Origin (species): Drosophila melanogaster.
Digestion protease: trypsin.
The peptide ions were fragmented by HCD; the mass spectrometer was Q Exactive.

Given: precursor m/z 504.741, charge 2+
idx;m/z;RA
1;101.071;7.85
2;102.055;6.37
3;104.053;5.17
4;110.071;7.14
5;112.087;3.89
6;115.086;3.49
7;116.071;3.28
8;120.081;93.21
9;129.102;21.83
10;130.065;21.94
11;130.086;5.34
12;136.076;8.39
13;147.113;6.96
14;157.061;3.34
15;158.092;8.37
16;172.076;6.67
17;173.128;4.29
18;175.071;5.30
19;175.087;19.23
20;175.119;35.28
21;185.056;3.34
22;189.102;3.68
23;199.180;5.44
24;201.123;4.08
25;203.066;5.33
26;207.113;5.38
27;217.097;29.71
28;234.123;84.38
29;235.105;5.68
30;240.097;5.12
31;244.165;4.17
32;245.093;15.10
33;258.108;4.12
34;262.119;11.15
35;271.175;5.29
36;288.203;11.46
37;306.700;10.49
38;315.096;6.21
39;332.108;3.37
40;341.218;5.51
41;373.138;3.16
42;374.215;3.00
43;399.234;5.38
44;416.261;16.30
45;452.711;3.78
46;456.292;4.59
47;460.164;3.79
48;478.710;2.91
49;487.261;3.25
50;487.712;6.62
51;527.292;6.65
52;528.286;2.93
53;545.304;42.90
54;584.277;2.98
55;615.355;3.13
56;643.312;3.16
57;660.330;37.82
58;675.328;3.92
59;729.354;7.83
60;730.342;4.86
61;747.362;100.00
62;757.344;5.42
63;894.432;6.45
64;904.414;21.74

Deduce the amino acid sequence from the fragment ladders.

The precursor has m/z 504.741 and charge 2+, which gives a neutral mass of 1007.467 Da.

y ladder from the C-terminus, baseline water + proton = 19.018:
y1 175.119: +156.101 = R
y2 288.203: +113.084 = L/I
y3 416.261: +128.058 = Q
y4 545.304: +129.043 = E
y5 660.330: +115.026 = D
y6 747.362: +87.032 = S
y7 894.432: +147.070 = F
From: last y ion; to: whole peptide (MH+); difference: 114.04 = N

The matched sequence, NFSDEQLR, has a theoretical mass of 1007.467 Da. The ladders do not distinguish L from I.

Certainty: near certain
Matched peaks:
- y1, 175.119
- y2, 288.203
- y3, 416.261
- y4, 545.304
- y5, 660.330
- y6, 747.362
- y7, 894.432
- b2, 262.119
- y1-NH3, 158.092
- y2-NH3, 271.175
- y3-NH3, 399.234
- y4-H2O, 527.292
- y6-H2O, 729.354
- y6-NH3, 730.342
- b2-NH3, 245.093
- a2, 234.123
- SD-CO internal, 175.071
- SD-H2O internal, 185.056
- SD internal, 203.066
- FS-CO internal, 207.113
- FS-H2O internal, 217.097
- FS internal, 235.105
- EQ-H2O internal, 240.097
- EQ internal, 258.108
- SDE internal, 332.108
- SDEQ internal, 460.164
- imm Q, 101.071
- imm E, 102.055
- imm R-NH3, 112.087
- imm F, 120.081